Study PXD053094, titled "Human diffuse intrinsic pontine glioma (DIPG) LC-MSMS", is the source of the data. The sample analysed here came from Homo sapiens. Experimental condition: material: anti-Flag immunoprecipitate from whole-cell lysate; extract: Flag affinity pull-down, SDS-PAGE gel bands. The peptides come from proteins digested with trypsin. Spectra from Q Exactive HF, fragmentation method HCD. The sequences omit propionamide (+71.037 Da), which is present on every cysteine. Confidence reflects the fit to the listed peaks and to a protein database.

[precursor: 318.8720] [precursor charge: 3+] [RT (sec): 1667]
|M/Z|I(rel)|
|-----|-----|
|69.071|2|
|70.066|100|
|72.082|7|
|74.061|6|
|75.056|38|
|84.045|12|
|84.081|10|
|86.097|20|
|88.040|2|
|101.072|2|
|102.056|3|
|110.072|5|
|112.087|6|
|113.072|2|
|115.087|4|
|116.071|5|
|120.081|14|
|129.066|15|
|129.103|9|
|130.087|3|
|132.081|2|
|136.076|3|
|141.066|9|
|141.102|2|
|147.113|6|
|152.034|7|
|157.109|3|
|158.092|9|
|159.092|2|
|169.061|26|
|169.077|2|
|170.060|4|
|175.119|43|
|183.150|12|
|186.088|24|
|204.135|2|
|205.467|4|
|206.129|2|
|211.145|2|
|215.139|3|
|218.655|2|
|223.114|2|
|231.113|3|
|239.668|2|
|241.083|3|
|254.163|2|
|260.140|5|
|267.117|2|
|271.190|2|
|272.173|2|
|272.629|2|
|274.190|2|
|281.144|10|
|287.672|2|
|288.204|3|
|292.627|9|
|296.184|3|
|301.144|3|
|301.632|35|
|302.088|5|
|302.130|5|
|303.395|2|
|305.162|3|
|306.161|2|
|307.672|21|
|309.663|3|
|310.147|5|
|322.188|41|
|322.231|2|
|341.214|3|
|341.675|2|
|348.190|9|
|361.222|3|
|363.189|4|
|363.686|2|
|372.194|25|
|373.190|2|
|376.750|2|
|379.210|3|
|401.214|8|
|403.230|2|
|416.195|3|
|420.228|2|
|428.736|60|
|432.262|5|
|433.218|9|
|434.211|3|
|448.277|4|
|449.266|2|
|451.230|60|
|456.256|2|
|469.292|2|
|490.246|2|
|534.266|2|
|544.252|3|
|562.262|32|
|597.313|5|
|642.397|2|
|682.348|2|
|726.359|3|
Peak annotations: 175.119 [y1+ +R], 274.190 [y2+ +V], 361.222 [y3+ +S], 432.262 [y4+ +A], 642.397 [y6+ +PI], 157.109 [b2++ +RR], 341.214 [b6++], 158.092 [y1-NH3+], 296.184 [b2-NH3+], 70.066 [imm(P)], 72.082 [imm(V)], 86.097 [imm(L/I)], 112.087 [imm(R-NH3)]
Matches:
- RRPIASVR, probability 98%
PTMs: none
Calculated mass: 953.5883 Da
Precursor mass error: +6.2 ppm
Share of listed intensity explained: 23%
Cleavages seen: 5 of 7
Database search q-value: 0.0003
Neutral mass: 953.594 Da
Order not shown by the fragments: P3-I4